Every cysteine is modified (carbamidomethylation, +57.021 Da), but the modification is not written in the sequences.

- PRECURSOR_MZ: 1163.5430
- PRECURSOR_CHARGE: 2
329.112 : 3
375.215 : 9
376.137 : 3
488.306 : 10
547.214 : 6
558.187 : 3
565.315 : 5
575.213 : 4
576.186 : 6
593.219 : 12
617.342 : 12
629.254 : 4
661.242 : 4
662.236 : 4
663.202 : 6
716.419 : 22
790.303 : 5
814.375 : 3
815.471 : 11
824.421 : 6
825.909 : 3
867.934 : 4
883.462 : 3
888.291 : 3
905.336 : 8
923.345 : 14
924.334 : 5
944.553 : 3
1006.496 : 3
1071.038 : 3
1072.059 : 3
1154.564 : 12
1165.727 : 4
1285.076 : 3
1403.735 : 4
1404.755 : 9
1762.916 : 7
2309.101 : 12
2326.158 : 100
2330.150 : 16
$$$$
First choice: DFNDTSQDPDFTQVVELDLK (0.90)
Theoretical neutral mass: 2325.0649 Da | Precursor mass error: +2.8 ppm | Backbone bonds with an ion: 6 of 19 | Protein: Cytoplasmic aconitate hydratase (Aco1, P28271) | Location: 345-364 | Residues the ladder does not order: D1-T5, S6-D8, P9-Q13, L17-K20
Ion assignments: y6 (716.419) | b8 (923.345) | b5 (593.219) | y5 (617.342) | y7 (815.471) | y4 (488.306) | b8-H2O (905.336) | b5-NH3 (576.186) | b7-H2O (790.303) | b5-H2O (575.213) | b6-H2O (662.236) | y12 (1403.735)

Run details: organism=Mus musculus. Digestion was done with trypsin. Source instrument: timsTOF Pro. These are deconvoluted peaks, so an ion of higher charge, the precursor included, can appear at its 1+ m/z.